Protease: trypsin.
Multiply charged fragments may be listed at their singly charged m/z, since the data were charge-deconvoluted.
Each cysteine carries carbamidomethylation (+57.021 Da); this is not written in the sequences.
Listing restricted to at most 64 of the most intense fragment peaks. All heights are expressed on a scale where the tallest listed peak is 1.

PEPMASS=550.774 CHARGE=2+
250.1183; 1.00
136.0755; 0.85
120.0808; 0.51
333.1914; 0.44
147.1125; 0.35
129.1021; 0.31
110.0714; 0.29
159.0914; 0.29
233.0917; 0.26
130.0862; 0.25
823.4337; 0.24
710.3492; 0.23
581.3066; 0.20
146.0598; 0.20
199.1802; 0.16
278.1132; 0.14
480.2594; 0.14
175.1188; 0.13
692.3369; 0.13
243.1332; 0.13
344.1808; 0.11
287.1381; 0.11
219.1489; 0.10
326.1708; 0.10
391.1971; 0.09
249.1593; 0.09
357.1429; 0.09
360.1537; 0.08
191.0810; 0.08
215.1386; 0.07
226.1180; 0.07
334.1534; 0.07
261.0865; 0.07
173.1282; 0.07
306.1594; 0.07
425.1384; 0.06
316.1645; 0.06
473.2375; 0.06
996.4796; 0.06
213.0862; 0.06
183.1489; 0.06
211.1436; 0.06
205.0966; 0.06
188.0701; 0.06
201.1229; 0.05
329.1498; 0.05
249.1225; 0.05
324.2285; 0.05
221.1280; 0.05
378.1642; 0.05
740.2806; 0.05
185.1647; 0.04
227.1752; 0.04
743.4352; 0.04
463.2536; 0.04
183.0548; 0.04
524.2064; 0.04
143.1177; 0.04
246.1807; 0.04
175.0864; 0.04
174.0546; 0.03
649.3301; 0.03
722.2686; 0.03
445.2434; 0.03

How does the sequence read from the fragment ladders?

Precursor at m/z 550.774 and 2+, hence neutral mass 1099.533 Da.

We read the y series from the C-terminus, starting from water plus a proton (19.018):
y1 147.1125: +128.0947 = K
y2 333.1914: +186.0789 = W
y3 480.2594: +147.0680 = F
y4 581.3066: +101.0472 = T
y5 710.3492: +129.0426 = E
y6 823.4337: +113.0845 = L/I
How far from the last y ion to MH+? 277.11 = a gap consistent with N + Y

b ions in order from the N-terminus, measured from a proton (1.007):
b2 278.1132: +277.1059 = a gap consistent with N + Y
b3 391.1971: +113.0839 = L/I

That gives [277.1059 Da]LETFWK; these steps do not settle the rest. Mass does not tell L from I, so L stands for either.

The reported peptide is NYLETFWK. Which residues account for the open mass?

Gap 277.1059 -> NY (277.106)
Calculated mass 1099.534 Da; observed 1099.533 Da.

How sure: near certain
Assignments: imm. F at 120.0808 | y1-H2O at 129.1021 | y1-NH3 at 130.0862 | imm. Y at 136.0755 | y1 at 147.1125 | imm. W at 159.0914 | int(LE-CO) at 215.1386 | int(TF-CO) at 221.1280 | int(LE) at 243.1332 | int(TF) at 249.1225 | a2 at 250.1183 | b2-NH3 at 261.0865 | b2 at 278.1132 | int(FW-CO) at 306.1594 | y2-NH3 at 316.1645 | int(LET-H2O) at 326.1708 | y2 at 333.1914 | int(FW) at 334.1534 | int(LET) at 344.1808 | int(ETF-H2O) at 360.1537 | int(ETF) at 378.1642 | b3 at 391.1971 | y3 at 480.2594 | y4 at 581.3066 | y5-H2O at 692.3369 | y5 at 710.3492 | y6 at 823.4337